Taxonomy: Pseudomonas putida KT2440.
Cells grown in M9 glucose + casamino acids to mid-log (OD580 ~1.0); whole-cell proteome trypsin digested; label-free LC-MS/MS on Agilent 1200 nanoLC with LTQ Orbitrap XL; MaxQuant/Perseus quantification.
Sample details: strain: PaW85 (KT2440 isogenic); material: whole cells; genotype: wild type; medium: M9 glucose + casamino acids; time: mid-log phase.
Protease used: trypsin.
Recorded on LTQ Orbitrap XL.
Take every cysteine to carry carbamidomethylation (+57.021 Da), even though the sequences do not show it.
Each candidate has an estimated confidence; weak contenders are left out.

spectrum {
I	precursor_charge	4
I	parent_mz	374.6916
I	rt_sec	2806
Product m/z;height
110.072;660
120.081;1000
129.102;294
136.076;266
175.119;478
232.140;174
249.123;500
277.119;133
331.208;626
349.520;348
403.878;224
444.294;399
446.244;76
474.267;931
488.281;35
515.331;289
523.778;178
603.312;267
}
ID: NTAYHEAGHAIVGR
Posterior probability: 0.99
Modified residues: none | Calculated mass: 1494.7328 Da | Intensity explained: 54% | Bond coverage: 7 of 13 | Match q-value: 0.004 | Protein match: ATP-dependent zinc metalloprotease FtsH (ftsH, Q88DV1) | Location: 415-428 | Measured neutral mass: 1494.737 Da | Residues the ladder does not order: N1-A3, H5-H9
Interpreted peaks: y1 (175.119), y2 (232.140), y3 (331.208), y4 (444.294), y5 (515.331), y10^2+ (523.778), y10^3+ (349.520), y11^3+ (403.878), y9-18^2+ (446.244), imm. H (110.072), imm. Y (136.076)